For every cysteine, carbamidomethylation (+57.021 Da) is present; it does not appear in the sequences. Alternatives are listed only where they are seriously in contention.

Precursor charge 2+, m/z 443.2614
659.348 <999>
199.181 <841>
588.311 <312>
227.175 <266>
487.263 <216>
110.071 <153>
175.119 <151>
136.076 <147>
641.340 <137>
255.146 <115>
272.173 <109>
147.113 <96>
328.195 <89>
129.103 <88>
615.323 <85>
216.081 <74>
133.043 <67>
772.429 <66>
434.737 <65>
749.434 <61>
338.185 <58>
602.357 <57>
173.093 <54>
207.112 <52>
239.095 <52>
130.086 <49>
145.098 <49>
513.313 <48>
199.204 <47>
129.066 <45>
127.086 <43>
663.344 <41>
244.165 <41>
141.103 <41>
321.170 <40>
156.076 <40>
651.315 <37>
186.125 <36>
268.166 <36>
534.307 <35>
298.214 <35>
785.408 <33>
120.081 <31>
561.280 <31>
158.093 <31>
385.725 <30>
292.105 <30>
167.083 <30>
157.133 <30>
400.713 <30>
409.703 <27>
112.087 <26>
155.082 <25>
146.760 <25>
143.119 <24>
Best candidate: LIATGGTPR (prob. 99%)
Modifications: none; Chemical formula: C38H68N12O12; Monoisotopic mass: 884.5080 Da; Precursor mass error: +0.3 ppm; Intensity explained: 64%; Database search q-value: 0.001; Taxon: Homo sapiens; Neutral mass: 884.508 Da; Order taken from the database: G5-T7
Fragment matches: 112.087 is imm. R-NH3; 145.098 is internal AT-CO; 155.082 is internal AT-H2O; 158.093 is y1-NH3; 173.093 is internal AT; 175.119 is y1; 199.181 is a2; 207.112 is y4-NH3^2; 227.175 is b2; 255.146 is y2-NH3; 272.173 is y2; 298.214 is b3; 321.170 is y7-H2O^2; 487.263 is y5; 588.311 is y6; 641.340 is y7-H2O; 659.348 is y7; 772.429 is y8

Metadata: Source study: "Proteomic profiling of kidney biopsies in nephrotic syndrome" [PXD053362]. The origin of the sample is Homo sapiens. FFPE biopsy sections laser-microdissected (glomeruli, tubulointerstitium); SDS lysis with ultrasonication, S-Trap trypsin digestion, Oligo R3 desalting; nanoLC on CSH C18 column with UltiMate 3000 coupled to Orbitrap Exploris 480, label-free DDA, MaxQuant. Peptides were generated by digestion with trypsin. Instrument: Orbitrap Exploris 480; fragmentation: HCD.